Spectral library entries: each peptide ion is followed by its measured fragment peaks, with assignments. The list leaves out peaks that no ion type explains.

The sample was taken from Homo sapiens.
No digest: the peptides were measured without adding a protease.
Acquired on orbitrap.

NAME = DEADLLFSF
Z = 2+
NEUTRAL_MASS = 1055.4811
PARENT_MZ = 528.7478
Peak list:
120.08 / 100 [imm F]
166.09 / 48 [y1]
245.08 / 30 [b2]
217.08 / 22 [a2]
316.11 / 11 [b3]
235.11 / 7 [y2-H2O]
Reliability: 0.95

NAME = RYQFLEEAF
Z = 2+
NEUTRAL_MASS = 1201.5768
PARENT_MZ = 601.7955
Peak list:
966.47 / 100 [b7]
120.08 / 90 [imm F]
837.43 / 88 [b6]
166.09 / 76 [y1]
938.48 / 75 [a7]
595.30 / 57 [b4]
680.39 / 42 [a5]
708.38 / 41 [b5]
1009.51 / 37 [a8]
809.43 / 34 [a6]
567.30 / 20 [a4]
448.23 / 19 [b3]
136.08 / 19 [imm Y]
237.12 / 18 [y2]
1037.51 / 15 [b8]
259.09 / 12 [int EE]
820.40 / 10 [b6-NH3]
241.08 / 8 [int EE-H2O]
949.44 / 7 [b7-NH3]
578.27 / 5 [b4-NH3]
231.10 / 5 [int EE-CO]
173.09 / 4 [int EA-CO]
201.09 / 4 [int EA]
691.36 / 3 [b5-NH3]
431.20 / 3 [b3-NH3]
243.13 / 3 [int LE]
303.15 / 3 [b2-NH3]
320.17 / 3 [b2]
420.24 / 3 [a3]
948.46 / 2 [b7-H2O]
Reliability: 0.85
Alternatives: RYQFIEEAF [0.15]

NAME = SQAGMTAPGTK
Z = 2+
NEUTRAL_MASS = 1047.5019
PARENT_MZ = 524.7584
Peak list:
129.10 / 100 [y1-H2O]
402.24 / 83 [y4]
216.10 / 49 [b2]
833.42 / 31 [y9]
762.38 / 23 [y8]
815.41 / 16 [y9-H2O]
687.35 / 16 [y7-H2O]
473.27 / 13 [y5]
574.32 / 13 [y6]
944.46 / 12 [y10-NH3]
199.07 / 10 [b2-NH3]
384.22 / 9 [y4-H2O]
256.13 / 8 [int PGT]
147.11 / 7 [y1]
257.12 / 6 [int QAG]
943.47 / 6 [y10-H2O]
130.09 / 5 [y1-NH3]
248.16 / 5 [y2]
705.37 / 5 [y7]
287.14 / 5 [b3]
305.18 / 4 [y3]
169.10 / 4 [int AP]
Reliability: 0.99

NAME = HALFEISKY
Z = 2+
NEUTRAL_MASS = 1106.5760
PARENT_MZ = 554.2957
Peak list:
136.08 / 100 [imm Y]
209.10 / 99 [b2]
182.08 / 79 [y1]
598.30 / 73 [b5]
216.13 / 54 [int SK]
120.08 / 44 [imm F]
181.11 / 42 [a2]
304.18 / 39 [b3-H2O]
322.19 / 32 [b3]
469.26 / 30 [b4]
310.18 / 23 [y2]
390.20 / 23 [int LFE]
711.39 / 18 [b6]
277.12 / 17 [int FE]
570.31 / 17 [a5]
397.21 / 13 [y3]
461.24 / 13 [int ALFE]
261.16 / 13 [int LF]
683.39 / 12 [a6]
441.26 / 9 [a4]
332.20 / 7 [int ALF]
233.17 / 7 [int LF-CO]
580.29 / 7 [b5-H2O]
293.15 / 6 [y2-NH3]
Reliability: 0.99